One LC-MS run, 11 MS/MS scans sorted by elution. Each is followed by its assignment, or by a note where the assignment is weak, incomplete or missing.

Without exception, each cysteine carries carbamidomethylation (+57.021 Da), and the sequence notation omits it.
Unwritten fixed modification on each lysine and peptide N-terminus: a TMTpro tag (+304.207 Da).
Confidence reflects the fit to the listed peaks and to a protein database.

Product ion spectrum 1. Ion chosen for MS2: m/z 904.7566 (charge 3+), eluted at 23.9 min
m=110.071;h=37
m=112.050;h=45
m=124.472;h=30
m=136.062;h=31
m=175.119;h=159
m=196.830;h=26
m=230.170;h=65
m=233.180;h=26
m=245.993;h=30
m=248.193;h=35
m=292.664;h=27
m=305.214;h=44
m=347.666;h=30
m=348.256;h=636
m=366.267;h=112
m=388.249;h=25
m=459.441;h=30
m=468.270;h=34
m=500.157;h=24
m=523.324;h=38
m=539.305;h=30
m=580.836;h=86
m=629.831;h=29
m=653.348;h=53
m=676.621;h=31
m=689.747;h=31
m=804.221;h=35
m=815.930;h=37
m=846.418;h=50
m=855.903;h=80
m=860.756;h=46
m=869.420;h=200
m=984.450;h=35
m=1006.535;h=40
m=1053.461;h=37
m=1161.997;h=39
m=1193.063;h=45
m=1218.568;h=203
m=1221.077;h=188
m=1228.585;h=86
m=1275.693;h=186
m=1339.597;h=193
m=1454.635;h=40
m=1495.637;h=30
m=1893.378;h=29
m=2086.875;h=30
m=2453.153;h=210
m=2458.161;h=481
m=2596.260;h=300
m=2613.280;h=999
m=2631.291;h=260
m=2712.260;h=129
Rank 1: GNKHDDGTQS(ph)DSENAGVHR [85%]; alternatively GNKHDDGT(ph)QSDSENAGVHR [15%]
These differ only in where the modification sits.
Mods: phosphorylation on S10; Monoisotopic mass: 2711.2546 Da; Explained intensity: 24%; Backbone bonds with an ion: 9 of 18
Ion assignments, assuming the first: 110.071: H immonium, 175.119: y1, 305.214: cleaved tag, 468.270: y4, 523.324: b4 2+, 539.305: y5, 580.836: b5 2+, 653.348: y6, 815.930: b10-H3PO4 2+, 855.903: b10-H2O 2+, 869.420: y8, 984.450: y9, 1275.693: b6, 1339.597: y13-H3PO4, 1454.635: y14-H3PO4, 2712.260: precursor

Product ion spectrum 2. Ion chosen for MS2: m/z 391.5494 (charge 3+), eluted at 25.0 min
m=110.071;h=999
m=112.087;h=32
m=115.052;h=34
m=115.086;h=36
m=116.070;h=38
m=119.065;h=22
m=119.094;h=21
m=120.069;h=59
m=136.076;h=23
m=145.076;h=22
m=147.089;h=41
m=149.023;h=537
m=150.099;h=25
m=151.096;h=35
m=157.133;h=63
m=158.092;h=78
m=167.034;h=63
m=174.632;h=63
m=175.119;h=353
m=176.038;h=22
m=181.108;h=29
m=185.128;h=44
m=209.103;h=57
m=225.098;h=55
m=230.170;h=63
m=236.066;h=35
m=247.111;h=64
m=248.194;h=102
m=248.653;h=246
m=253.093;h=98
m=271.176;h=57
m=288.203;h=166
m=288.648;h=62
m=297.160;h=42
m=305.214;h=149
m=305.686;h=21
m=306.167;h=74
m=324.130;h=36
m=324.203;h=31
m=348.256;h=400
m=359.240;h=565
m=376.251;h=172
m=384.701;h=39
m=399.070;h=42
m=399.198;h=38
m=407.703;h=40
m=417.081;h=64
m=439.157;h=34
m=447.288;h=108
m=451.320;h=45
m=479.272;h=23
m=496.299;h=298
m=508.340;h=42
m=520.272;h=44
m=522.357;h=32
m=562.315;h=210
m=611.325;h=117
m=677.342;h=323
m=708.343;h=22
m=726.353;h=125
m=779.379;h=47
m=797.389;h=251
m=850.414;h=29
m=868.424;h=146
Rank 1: AADDHALR [99%]
Mods: only the fixed ones; Monoisotopic mass: 1171.6270 Da; Explained intensity: 74%; Backbone bonds with an ion: 7 of 7
Ion assignments: 110.071: H immonium, 112.087: R-NH3 immonium, 157.133: internal AL-CO, 158.092: y1-NH3, 175.119: y1, 181.108: internal HA-CO, 185.128: internal AL, 209.103: internal HA, 225.098: internal DH-CO, 248.653: y4 2+, 253.093: internal DH, 271.176: y2-NH3, 288.203: y2, 297.160: y5-H2O 2+, 305.214: cleaved tag, 306.167: y5 2+, 324.130: internal DHA, 348.256: a1, 359.240: y3, 376.251: b1, 399.198: y7 2+, 407.703: b5 2+, 439.157: internal ADDH, 447.288: b2, 479.272: y4-NH3, 496.299: y4, 562.315: b3, 611.325: y5, 677.342: b4, 708.343: y6-H2O, 726.353: y6, 779.379: y7-H2O, 797.389: y7

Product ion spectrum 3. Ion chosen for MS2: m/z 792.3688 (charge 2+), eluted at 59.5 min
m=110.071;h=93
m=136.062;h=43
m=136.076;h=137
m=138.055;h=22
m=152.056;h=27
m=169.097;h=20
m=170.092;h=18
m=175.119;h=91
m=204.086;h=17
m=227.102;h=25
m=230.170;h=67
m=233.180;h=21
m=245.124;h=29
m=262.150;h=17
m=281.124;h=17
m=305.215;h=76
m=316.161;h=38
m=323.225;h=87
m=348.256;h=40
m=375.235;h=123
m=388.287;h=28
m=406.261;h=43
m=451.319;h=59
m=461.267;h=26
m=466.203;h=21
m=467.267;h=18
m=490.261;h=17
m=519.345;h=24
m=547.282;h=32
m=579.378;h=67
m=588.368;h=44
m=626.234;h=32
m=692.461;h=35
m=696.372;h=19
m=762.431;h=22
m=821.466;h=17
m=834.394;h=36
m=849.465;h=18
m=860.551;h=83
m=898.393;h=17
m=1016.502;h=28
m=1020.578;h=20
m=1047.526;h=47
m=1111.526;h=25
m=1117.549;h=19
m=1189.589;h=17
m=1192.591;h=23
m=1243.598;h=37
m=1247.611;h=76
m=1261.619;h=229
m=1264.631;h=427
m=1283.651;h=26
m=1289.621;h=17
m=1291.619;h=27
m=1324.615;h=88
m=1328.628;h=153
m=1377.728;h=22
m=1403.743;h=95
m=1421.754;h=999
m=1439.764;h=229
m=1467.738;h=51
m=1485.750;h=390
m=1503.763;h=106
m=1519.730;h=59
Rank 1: TLS(ph)SSSM(ox)DLSR [90%]
Mods: phosphorylation on S3 and oxidation on M7; Monoisotopic mass: 1582.7234 Da; Explained intensity: 12%; Backbone bonds with an ion: 7 of 10
Ion assignments: 175.119: y1, 245.124: y2-NH3, 262.150: y2, 305.215: cleaved tag, 375.235: y3, 406.261: b1, 490.261: y4, 519.345: b2, 588.368: b3-H3PO4, 762.431: b5-H3PO4, 834.394: y8-CH4SO, 849.465: b6-H3PO4, 898.393: y8, 1111.526: b8-H3PO4

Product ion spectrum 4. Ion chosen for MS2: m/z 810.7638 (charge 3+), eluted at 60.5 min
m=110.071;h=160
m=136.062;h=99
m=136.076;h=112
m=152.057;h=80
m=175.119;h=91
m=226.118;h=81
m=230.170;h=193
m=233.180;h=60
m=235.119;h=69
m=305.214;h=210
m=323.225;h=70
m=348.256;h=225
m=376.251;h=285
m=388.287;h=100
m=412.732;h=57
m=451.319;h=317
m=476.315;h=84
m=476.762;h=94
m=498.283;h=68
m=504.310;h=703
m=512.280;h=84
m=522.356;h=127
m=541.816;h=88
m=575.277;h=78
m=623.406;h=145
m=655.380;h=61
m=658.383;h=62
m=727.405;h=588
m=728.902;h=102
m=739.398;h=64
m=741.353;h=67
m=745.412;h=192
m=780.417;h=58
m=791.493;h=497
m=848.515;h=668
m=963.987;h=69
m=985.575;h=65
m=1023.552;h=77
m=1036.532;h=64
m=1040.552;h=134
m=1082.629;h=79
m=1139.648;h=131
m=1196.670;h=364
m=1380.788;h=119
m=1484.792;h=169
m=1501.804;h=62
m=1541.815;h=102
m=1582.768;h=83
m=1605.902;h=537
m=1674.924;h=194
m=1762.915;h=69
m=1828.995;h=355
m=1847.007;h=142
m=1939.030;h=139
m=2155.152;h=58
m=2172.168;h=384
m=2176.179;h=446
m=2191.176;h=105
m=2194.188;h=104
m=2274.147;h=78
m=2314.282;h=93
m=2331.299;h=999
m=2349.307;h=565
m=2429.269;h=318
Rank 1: AQPGS(ph)PQALGGPHGPATAK [99%]
Mods: phosphorylation on S5; Monoisotopic mass: 2429.2714 Da; Explained intensity: 55%; Backbone bonds with an ion: 15 of 18
Ion assignments: 110.071: H immonium, 226.118: internal QP, 235.119: internal PH, 305.214: cleaved tag, 348.256: a1, 376.251: b1, 451.319: y1, 476.315: a2, 504.310: b2, 522.356: y2, 541.816: y8 2+, 623.406: y3, 655.380: y11 2+, 658.383: b4, 727.405: b5-H3PO4, 791.493: y5, 848.515: y6, 963.987: y17 2+, 985.575: y7, 1023.552: b8-H3PO4, 1082.629: y8, 1139.648: y9, 1196.670: y10, 1380.788: y12, 1484.792: b13-H3PO4, 1541.815: b14-H3PO4, 1582.768: b13, 1605.902: y14, 1674.924: y15-H3PO4, 1828.995: y17-H3PO4

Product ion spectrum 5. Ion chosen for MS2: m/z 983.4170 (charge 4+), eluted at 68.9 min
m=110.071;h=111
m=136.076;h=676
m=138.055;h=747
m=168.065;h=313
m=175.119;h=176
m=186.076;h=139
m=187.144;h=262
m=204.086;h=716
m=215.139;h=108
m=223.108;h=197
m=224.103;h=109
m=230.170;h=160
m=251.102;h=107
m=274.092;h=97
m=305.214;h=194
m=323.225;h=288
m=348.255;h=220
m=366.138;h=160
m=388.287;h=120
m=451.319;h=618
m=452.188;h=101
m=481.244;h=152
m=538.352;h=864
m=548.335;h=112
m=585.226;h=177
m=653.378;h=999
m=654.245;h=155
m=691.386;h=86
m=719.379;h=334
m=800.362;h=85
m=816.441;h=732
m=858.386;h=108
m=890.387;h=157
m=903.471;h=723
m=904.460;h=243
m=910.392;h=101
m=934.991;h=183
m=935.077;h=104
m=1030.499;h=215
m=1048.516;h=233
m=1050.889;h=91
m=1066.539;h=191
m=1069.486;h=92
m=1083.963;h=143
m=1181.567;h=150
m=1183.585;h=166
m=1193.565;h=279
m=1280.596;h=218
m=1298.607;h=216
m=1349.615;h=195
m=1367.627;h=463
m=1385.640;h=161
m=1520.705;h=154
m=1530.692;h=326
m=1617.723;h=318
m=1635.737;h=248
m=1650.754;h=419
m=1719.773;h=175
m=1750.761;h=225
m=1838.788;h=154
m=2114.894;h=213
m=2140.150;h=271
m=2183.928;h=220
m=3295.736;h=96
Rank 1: GYGHGQGSYSSYSNSYNS(ph)PGGGGGSDYSYDSK [75%]; alternatively GYGHGQGSYSSYSNS(ph)YNSPGGGGGSDYSYDSK [20%]
These differ only in where the modification sits.
Ion assignments, assuming the first: 110.071: H immonium, 136.076: Y immonium, 223.108: internal SY-CO, 251.102: internal SY, 305.214: cleaved tag, 451.319: y1, 481.244: b7 2+, 538.352: y2, 653.378: y3, 691.386: a4, 719.379: b4, 816.441: y4, 903.471: y5, 904.460: b6, 910.392: b15-NH3 2+, 1030.499: b8-H2O, 1048.516: b8, 1066.539: y6, 1181.567: y7, 1193.565: b9-H2O, 1280.596: b10-H2O, 1298.607: b10, 1367.627: b11-H2O, 1385.640: b11, 1530.692: b12-H2O, 1617.723: b13-H2O, 1635.737: b13, 1650.754: y14, 1719.773: y15-H3PO4

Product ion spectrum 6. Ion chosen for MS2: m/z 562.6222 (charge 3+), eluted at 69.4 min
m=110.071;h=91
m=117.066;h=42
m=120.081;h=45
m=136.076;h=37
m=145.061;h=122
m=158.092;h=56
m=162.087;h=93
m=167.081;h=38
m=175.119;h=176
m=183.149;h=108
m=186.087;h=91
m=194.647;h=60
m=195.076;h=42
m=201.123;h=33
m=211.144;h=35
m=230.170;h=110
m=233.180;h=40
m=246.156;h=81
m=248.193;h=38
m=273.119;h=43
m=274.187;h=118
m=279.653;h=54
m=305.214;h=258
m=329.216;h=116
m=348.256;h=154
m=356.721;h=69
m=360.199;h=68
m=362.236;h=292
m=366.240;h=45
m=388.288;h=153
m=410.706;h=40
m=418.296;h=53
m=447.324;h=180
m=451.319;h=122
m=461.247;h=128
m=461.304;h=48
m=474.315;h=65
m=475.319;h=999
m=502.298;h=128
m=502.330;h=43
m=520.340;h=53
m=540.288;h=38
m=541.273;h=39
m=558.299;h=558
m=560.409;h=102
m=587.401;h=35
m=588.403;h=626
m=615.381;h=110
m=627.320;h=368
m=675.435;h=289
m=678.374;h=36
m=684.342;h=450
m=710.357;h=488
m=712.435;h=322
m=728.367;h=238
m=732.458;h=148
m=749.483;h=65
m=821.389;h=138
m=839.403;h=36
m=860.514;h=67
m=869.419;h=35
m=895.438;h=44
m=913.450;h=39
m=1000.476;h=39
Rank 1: GLLSGQTS(ph)PTNAR [98%]
Mods: phosphorylation on S8; Monoisotopic mass: 1684.8470 Da; Explained intensity: 58%; Backbone bonds with an ion: 11 of 12
Ion assignments: 117.066: internal SG-CO, 145.061: internal SG, 158.092: y1-NH3, 175.119: y1, 186.087: internal GQ, 201.123: internal LS, 246.156: y2, 273.119: internal SGQ, 279.653: y5 2+, 305.214: cleaved tag, 360.199: y3, 362.236: b1, 447.324: a2, 461.247: y4, 475.319: b2, 540.288: y5-H2O, 541.273: y5-NH3, 558.299: y5, 560.409: a3, 588.403: b3, 627.320: y6-H3PO4, 675.435: b4, 728.367: y7-H3PO4, 732.458: b5, 860.514: b6, 913.450: y9-H3PO4, 1000.476: y10-H3PO4

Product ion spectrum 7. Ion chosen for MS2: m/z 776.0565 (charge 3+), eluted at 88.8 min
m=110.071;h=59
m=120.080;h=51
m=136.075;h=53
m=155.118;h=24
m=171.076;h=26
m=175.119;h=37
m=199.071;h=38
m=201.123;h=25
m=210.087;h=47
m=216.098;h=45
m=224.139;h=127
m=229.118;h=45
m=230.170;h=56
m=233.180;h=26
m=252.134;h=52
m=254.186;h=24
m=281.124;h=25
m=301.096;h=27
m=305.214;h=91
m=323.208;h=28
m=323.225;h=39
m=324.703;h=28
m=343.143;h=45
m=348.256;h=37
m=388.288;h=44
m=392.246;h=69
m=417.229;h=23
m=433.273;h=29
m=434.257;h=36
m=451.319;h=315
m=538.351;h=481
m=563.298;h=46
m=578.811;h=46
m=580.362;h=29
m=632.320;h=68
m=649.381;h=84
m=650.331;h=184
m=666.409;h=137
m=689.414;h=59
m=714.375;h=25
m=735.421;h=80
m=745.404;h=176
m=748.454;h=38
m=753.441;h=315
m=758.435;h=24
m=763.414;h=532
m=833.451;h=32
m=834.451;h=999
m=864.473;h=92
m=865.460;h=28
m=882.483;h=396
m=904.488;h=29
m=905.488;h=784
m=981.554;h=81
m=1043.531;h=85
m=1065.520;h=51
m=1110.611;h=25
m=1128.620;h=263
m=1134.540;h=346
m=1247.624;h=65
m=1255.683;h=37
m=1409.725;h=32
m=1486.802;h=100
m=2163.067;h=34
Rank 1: EESLAACS(ph)LVESQSK [99%]
Mods: phosphorylation on S8; Monoisotopic mass: 2325.1420 Da; Explained intensity: 75%; Backbone bonds with an ion: 13 of 14
Ion assignments: 201.123: internal SL, 216.098: internal SQ, 229.118: internal VE, 305.214: cleaved tag, 324.703: y3-H2O 2+, 434.257: b1, 451.319: y1, 538.351: y2, 563.298: b2, 632.320: b3-H2O, 649.381: y3-NH3, 650.331: b3, 666.409: y3, 735.421: a4, 745.404: b4-H2O, 753.441: y4, 763.414: b4, 834.451: b5, 864.473: y5-H2O, 865.460: y5-NH3, 882.483: y5, 905.488: b6, 981.554: y6, 1065.520: b7, 1134.540: b8-H3PO4, 1247.624: b9-H3PO4

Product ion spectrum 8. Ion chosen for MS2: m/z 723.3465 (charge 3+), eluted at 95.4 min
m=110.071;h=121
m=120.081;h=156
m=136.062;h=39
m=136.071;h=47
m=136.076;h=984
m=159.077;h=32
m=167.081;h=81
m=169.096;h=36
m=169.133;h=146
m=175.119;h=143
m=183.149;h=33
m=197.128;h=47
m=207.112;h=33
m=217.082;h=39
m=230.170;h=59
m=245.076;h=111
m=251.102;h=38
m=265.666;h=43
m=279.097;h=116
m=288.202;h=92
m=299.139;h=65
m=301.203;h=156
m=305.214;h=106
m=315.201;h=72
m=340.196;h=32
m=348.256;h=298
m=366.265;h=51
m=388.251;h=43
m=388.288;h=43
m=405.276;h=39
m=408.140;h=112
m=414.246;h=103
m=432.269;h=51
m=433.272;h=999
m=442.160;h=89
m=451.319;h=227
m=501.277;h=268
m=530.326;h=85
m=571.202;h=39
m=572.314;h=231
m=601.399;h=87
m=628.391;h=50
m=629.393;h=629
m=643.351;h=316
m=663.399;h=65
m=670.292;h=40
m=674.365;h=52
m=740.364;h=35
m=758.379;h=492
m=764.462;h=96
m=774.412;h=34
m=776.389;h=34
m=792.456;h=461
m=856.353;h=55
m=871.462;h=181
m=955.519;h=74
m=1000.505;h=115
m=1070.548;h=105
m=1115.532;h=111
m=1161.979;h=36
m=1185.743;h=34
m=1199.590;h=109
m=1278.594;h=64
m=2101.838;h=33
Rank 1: QPVYYDELDAASGS(ph)LR [90%]; alternatively QPVYYDELDAAS(ph)GSLR [10%]
These differ only in where the modification sits.
Mods: phosphorylation on S14; Monoisotopic mass: 2167.0159 Da; Explained intensity: 77%; Backbone bonds with an ion: 11 of 15
Ion assignments, assuming the first: 136.076: Y immonium, 159.077: internal AS, 169.133: internal PV-CO, 175.119: y1, 197.128: internal PV, 217.082: internal DE-CO, 245.076: internal DE, 251.102: internal YD-CO, 279.097: internal YD, 288.202: y2, 305.214: cleaved tag, 405.276: a1, 408.140: internal YDE, 414.246: y4-H3PO4, 433.272: b1, 442.160: internal YYD, 501.277: y5-H3PO4, 530.326: b2, 571.202: internal YYDE, 572.314: y6-H3PO4, 601.399: a3, 629.393: b3, 643.351: y7-H3PO4, 670.292: y6, 758.379: y8-H3PO4, 764.462: a4, 792.456: b4, 856.353: y8, 871.462: y9-H3PO4, 955.519: b5, 1000.505: y10-H3PO4, 1070.548: b6, 1115.532: y11-H3PO4, 1199.590: b7, 1278.594: y12-H3PO4

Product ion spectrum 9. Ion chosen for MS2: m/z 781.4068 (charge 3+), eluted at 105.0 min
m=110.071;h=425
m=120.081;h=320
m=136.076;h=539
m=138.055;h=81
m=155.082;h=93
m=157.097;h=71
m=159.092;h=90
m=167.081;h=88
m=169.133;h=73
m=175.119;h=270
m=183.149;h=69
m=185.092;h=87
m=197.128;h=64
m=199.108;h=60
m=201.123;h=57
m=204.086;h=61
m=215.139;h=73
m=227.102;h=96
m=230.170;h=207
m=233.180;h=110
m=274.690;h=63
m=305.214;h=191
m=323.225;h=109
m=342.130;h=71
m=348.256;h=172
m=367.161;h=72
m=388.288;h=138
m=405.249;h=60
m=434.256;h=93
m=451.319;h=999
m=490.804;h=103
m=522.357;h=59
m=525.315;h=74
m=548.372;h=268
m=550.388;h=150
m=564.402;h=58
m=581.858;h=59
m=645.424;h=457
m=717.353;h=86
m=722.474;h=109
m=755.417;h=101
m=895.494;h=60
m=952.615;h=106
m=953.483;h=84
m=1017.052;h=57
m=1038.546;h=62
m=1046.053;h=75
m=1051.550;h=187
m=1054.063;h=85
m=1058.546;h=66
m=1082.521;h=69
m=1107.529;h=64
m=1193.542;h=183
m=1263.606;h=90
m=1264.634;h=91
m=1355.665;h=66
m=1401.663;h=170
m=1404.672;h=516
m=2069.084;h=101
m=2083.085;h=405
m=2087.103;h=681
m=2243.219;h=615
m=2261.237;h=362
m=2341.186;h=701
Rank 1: KGADS(ph)LENFLFQER [90%]
Mods: phosphorylation on S5; Monoisotopic mass: 2341.1965 Da; Explained intensity: 11%; Backbone bonds with an ion: 4 of 13
Ion assignments: 120.081: F immonium, 175.119: y1, 305.214: cleaved tag, 490.804: b4 2+, 525.315: b5-H3PO4 2+, 581.858: b6-H3PO4 2+, 953.483: y7, 1082.521: y8, 1264.634: y10-H3PO4

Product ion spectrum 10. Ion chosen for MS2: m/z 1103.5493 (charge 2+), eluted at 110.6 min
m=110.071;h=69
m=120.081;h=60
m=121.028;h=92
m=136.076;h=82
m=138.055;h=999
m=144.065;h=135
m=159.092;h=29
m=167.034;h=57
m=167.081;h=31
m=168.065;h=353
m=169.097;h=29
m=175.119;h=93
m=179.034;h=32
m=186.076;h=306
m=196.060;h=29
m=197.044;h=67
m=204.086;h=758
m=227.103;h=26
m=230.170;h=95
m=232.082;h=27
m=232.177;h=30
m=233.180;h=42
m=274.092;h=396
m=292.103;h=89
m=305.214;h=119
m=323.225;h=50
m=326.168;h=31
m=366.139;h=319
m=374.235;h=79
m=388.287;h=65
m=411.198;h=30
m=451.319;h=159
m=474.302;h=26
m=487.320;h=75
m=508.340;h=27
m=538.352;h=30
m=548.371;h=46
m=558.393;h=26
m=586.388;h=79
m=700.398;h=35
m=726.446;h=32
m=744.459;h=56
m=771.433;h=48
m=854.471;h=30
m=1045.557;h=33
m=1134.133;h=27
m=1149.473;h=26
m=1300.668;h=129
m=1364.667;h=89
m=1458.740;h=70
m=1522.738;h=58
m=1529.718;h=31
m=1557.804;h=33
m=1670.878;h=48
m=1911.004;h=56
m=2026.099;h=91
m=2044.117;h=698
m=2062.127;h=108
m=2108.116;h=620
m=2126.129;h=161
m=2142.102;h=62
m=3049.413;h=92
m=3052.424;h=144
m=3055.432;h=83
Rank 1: S(ph)LVGTPYWM(ox)APEVISR [90%]
Mods: phosphorylation on S1 and oxidation on M9; Monoisotopic mass: 2205.0866 Da; Explained intensity: 14%; Backbone bonds with an ion: 6 of 15
Ion assignments: 136.076: Y immonium, 159.092: W immonium, 175.119: y1, 305.214: cleaved tag, 474.302: y4, 487.320: b2-H3PO4, 586.388: b3-H3PO4, 700.398: y6, 744.459: b5-H3PO4, 771.433: y7, 854.471: y8-CH4SO, 1300.668: y11-CH4SO, 1364.667: y11, 1458.740: y13-CH4SO, 1522.738: y13, 1557.804: y14-CH4SO, 1670.878: y15-CH4SO

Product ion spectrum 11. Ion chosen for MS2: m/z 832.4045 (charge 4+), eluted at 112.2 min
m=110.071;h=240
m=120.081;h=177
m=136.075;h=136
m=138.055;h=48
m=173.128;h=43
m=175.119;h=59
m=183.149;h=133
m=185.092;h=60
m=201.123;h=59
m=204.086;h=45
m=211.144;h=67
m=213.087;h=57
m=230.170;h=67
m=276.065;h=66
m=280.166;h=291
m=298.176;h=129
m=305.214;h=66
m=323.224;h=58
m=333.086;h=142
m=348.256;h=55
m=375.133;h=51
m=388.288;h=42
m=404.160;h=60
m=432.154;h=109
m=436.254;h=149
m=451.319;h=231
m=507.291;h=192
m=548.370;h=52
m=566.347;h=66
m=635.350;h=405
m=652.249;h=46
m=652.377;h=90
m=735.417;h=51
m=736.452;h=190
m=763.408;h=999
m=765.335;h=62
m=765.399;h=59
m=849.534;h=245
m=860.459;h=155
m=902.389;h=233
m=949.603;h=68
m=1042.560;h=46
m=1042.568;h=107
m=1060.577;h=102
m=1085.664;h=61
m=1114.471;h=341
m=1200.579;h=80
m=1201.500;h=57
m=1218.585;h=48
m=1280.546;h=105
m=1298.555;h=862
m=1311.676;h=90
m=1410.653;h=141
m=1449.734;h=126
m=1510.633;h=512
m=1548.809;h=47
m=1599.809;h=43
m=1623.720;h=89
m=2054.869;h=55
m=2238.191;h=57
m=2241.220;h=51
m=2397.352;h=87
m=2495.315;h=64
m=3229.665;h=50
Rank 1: MAQQPLSLVGCDVLPDPSPDHLY(ph)SFR [99%]
Mods: phosphorylation on Y23; Monoisotopic mass: 3325.5837 Da; Explained intensity: 75%; Backbone bonds with an ion: 16 of 25
Ion assignments: 110.071: H immonium, 120.081: F immonium, 136.075: Y immonium, 173.128: internal LS-CO, 175.119: y1, 183.149: internal PL-CO, 185.092: internal PS, 201.123: internal LS, 211.144: internal PL, 213.087: internal PD, 276.065: internal CD, 280.166: internal PLS-H2O, 298.176: internal PLS, 305.214: cleaved tag, 333.086: internal GCD, 375.133: internal CDV, 432.154: internal VGCD, 436.254: b1, 507.291: b2, 635.350: b3, 652.249: y4, 735.417: a4, 763.408: b4, 765.335: y5, 860.459: b5, 902.389: y6, 1042.568: b7-H2O, 1060.577: b7, 1114.471: y8, 1201.500: y9, 1280.546: y10-H2O, 1298.555: y10, 1410.653: y24 2+, 1510.633: y12, 1623.720: y13, 2054.869: y17

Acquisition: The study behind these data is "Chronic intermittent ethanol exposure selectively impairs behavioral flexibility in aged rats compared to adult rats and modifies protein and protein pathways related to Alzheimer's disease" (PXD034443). In terms of species, the sample is from Rattus norvegicus. The sample: material: hippocampus; time: aged (70 weeks old at start); extract: phosphopeptide enrichment; tmt mix: ethanol gavage and water gavage rats; fraction: 4. Digestion was done with trypsin. Measured on Q Exactive HF.